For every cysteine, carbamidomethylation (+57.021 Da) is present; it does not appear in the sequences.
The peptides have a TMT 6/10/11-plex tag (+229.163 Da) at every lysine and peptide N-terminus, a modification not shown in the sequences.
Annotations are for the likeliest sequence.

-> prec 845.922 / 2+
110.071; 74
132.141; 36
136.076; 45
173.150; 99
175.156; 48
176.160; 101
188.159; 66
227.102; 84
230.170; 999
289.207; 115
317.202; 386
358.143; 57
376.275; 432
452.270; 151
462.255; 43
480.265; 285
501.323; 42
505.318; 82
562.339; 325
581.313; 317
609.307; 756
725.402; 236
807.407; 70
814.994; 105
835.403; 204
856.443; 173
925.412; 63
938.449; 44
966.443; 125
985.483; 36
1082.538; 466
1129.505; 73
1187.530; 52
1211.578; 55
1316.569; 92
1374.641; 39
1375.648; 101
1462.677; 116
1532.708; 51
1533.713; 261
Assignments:
| m/z | ion |
|---|---|
| 376.275 | y1 +K |
| 505.318 | y2 +E |
| 562.339 | y3 +G |
| 725.402 | y4 +Y |
| 856.443 | y5 +M |
| 985.483 | y6 +E |
| 1082.538 | y7 +P |
| 1211.578 | y8 +E |
| 1374.641 | y9 +Y |
| 317.202 | b1 +S |
| 480.265 | b2 +Y |
| 609.307 | b3 +E |
| 835.403 | b5 +PE |
| 966.443 | b6 +M |
| 1129.505 | b7 +Y |
| 462.255 | b2-H2O |
| 289.207 | a1 |
| 452.270 | a2 |
| 581.313 | a3 |
| 807.407 | a5 |
| 938.449 | a6 |
| 227.102 | internal-EP |
| 358.143 | internal-PEM |
| 136.076 | Imm-Y |
| 230.170 | whole tag |
Proposed sequence: SYEPEMYGEK (confident)
Modified residues: only the fixed ones; Formula: C70[13C]8H117N13[15N]2O24S; From protein: Acetyltransferase (ACR79_11400, X5DTL3); Position in protein: 139-148; Protein's organism: Staphylococcus aureus

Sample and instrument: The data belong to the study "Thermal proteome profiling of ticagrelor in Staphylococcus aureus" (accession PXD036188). The sample was prepared from Staphylococcus aureus. Sample conditions: tmt mix: ticagrelor doses and temperatures (2D thermal proteome profiling). Digestion enzyme: trypsin. MS instrument: Q Exactive.